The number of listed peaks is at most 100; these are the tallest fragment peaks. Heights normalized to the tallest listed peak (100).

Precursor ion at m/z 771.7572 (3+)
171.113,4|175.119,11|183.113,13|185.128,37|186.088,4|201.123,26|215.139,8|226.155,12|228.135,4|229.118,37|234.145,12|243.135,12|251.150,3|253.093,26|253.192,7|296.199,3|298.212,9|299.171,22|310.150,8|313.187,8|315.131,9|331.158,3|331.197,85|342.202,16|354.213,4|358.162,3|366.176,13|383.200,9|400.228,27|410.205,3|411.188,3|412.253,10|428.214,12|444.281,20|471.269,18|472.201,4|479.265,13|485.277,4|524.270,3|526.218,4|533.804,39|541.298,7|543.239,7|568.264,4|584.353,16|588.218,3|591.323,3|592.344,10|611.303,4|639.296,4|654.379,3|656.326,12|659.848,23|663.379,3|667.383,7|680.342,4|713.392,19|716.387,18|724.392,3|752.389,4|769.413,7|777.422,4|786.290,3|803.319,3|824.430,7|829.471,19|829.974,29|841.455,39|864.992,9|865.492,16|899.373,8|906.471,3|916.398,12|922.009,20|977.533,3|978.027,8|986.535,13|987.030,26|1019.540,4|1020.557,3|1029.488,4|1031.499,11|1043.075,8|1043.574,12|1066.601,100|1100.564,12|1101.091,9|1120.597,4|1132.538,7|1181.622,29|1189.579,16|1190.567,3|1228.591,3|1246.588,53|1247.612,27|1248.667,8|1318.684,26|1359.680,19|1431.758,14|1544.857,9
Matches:
1. LDLENAILIHDPKQELAPQR (99%)
Modified residues: none | Molecular formula: C102H169N29O32 | Theoretical neutral mass: 2312.2488 Da | Share of listed intensity explained: 66% | Backbone bonds with an ion: 16 of 19 | Neutral mass: 2312.250 Da | Order not shown by the fragments: L1-D2, E4-N5, P18-Q19
Interpreted peaks:
ion	m/z
y1+	175.12
int(AI)	185.13
int(NA)	186.09
a2+	201.12
int(LE-CO)	215.14
int(PK)	226.16
b2+	229.12
int(LE)	243.14
int(IH)	251.15
int(HD)	253.09
int(AIL)	298.21
int(NAI)	299.17
int(ENA)	315.13
b3+	342.20
int(PKQ)	354.21
int(DLE)	358.16
int(IHD)	366.18
y3-NH3+	383.20
y3+	400.23
int(NAIL)	412.25
int(LENA)	428.21
y4+	471.27
int(DLEN)	472.20
int(LIHD)	479.27
y8++	485.28
y9++	533.80
b5-NH3+	568.26
y5+	584.35
y10++	591.32
b6-NH3+	639.30
b6+	656.33
y11++	659.85
y6+	713.39
y12++	716.39
b7-NH3+	752.39
b7+	769.41
y7-NH3+	824.43
y14++	829.47
y14++ isotope	829.97
y7+	841.46
y15++	864.99
y15++ isotope	865.49
b16++	922.01
y17-H2O++	977.53
y17-NH3++	978.03
y17++	986.54
y17++ isotope	987.03
y18++	1043.08
y18++ isotope	1043.57
y9+	1066.60
y10+	1181.62
y11+	1318.68
y12+	1431.76
y13+	1544.86

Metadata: Sample organism: Salmonella enterica subsp. enterica serovar Cerro. The sample: strain: Cerro 87; material: cell lysate pull-down; medium: LB; treatment: PT-modified DNA probe B12 pull-down. Digestion of the proteins employed trypsin. Source instrument: Q Exactive.